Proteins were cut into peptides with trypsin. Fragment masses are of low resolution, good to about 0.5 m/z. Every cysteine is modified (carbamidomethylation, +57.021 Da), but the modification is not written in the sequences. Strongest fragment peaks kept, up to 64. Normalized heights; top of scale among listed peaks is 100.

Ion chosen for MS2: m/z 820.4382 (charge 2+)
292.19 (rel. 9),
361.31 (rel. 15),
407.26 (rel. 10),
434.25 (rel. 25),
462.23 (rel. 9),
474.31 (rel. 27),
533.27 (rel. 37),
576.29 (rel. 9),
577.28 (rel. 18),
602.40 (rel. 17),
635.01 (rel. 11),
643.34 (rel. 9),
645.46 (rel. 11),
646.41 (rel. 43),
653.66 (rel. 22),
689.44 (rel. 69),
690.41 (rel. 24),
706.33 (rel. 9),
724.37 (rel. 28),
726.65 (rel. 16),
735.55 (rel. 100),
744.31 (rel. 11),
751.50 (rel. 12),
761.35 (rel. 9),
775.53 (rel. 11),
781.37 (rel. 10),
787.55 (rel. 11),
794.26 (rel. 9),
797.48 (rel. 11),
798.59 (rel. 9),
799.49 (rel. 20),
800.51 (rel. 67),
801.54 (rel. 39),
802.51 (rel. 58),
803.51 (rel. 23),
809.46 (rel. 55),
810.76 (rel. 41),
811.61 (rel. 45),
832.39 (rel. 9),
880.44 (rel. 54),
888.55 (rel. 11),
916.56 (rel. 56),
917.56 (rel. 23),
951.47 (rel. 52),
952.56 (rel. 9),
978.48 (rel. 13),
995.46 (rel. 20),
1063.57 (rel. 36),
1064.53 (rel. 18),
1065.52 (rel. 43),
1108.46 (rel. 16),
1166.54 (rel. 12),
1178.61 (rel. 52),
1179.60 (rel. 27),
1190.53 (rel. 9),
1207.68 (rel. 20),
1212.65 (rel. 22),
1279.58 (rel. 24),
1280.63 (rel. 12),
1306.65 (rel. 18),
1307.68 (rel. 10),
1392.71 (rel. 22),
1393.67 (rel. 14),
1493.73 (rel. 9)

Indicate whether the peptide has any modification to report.
The answer is no.

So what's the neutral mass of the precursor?
The calculation (m/z − 1.00728) × 2 returns 1638.862 Da.

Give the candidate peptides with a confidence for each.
{"VAYQDFVQSQLLTK": "99%"}

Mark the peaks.
361.31 → y3
474.31 → y4
602.40 → y5
689.44 → y6
916.56 → y8
1063.57 → y9
1178.61 → y10
1306.65 → y11
735.55 → y12 2+
462.23 → b4
577.28 → b5
724.37 → b6
951.47 → b8
1166.54 → b10
1279.58 → b11
1392.71 → b12
1493.73 → b13
799.49 → y7-H2O
706.33 → b6-H2O
434.25 → a4
811.61 → parent-H2O 2+
690.41 → y6 iso1
917.56 → y8 iso1
952.56 → b8 iso1
1064.53 → y9 iso1
1179.60 → y10 iso1
1280.63 → b11 iso1
1307.68 → y11 iso1
1393.67 → b12 iso1

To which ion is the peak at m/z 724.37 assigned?
You are looking at b6 at m/z 724.37, which corresponds to the first 6 residues (VAYQDF), charge 1+.

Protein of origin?
Calcium-dependent protein kinase 31 (CGI_10015881, K1R8M9), residues 161 to 174; it is shared, with other genes numbering 7.